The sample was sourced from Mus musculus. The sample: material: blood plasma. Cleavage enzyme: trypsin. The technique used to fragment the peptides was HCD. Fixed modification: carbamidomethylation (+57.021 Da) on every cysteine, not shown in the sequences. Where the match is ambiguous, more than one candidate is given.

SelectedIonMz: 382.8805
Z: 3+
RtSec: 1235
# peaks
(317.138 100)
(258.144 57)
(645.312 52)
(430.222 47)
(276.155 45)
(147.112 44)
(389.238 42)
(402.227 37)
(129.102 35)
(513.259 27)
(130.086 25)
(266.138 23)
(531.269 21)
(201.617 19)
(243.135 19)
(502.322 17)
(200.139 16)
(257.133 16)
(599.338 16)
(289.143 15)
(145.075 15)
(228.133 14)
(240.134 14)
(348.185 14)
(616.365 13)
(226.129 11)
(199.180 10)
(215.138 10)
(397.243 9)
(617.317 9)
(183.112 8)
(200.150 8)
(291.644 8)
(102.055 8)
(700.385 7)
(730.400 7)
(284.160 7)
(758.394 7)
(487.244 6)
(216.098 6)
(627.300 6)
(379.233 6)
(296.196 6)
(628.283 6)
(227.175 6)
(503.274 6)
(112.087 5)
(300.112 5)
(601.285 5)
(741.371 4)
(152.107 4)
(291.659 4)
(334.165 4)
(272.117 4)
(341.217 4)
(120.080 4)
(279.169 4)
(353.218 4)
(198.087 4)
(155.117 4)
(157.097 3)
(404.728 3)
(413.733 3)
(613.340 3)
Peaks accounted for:
y1+ 147.112
y2+ 276.155
y3+ 389.238
y4+ 502.322
y5+ 616.365
b2+ 317.138
b3+ 430.222
b4+ 531.269
b4++ 266.138
b5+ 645.312
b6+ 758.394
y1-H2O+ 129.102
y1-NH3+ 130.086
y2-H2O+ 258.144
y5-NH3+ 599.338
y6-NH3+ 700.385
b2-NH3+ 300.112
b4-H2O+ 513.259
b4-H2O++ 257.133
b5-H2O+ 627.300
b5-NH3+ 628.283
b6-NH3+ 741.371
a2+ 289.143
a3+ 402.227
a4+ 503.274
a5+ 617.317
a6+ 730.400
internal-TN-H2O 198.087
internal-LI-CO 199.180
internal-NL-CO 200.139
internal-LT 215.138
internal-TN 216.098
internal-LI 227.175
internal-NL 228.133
internal-IE 243.135
internal-NLI 341.217
immonium E 102.055
immonium R-NH3 112.087
Candidate: RCLTNLIEK
Confidence: 0.99
Formula: C48H87N15O15S
Calculated monoisotopic mass: 1145.6227 Da
Mass error: -2.6 ppm
Matched intensity: 81%
Bond coverage: 7 of 8
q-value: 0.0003
Order not fixed by the main ion series: R1-C2